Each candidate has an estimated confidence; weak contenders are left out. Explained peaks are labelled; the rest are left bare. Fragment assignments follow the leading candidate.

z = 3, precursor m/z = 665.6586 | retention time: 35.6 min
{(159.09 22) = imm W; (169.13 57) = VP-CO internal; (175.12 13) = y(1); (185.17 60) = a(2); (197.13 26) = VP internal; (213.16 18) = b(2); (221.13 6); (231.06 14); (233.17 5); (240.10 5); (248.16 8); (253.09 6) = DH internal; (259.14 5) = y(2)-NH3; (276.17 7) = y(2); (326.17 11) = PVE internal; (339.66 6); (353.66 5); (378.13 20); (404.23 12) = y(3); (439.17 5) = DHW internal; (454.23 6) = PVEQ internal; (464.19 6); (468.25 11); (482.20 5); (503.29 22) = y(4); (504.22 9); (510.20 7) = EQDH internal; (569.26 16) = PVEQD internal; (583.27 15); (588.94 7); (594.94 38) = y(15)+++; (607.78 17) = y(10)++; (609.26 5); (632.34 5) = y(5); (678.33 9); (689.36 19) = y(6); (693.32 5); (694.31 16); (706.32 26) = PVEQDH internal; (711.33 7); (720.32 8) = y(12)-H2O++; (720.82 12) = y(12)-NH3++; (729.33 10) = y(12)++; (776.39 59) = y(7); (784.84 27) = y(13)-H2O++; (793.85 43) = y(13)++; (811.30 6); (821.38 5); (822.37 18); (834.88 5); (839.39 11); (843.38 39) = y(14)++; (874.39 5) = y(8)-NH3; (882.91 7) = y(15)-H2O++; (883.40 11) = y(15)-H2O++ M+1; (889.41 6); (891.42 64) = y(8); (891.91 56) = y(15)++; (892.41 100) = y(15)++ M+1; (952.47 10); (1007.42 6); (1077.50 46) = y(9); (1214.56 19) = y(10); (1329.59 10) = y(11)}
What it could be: {"LVPVEQDHWDSGEVQTR": "99%"}
Modifications: none
Formula: C86H131N25O30
Theoretical neutral mass: 1993.9494 Da
Error: +2.3 ppm
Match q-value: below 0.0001
Precursor neutral mass: 1993.954 Da

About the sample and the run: The sample was digested using trypsin. These are HCD spectra.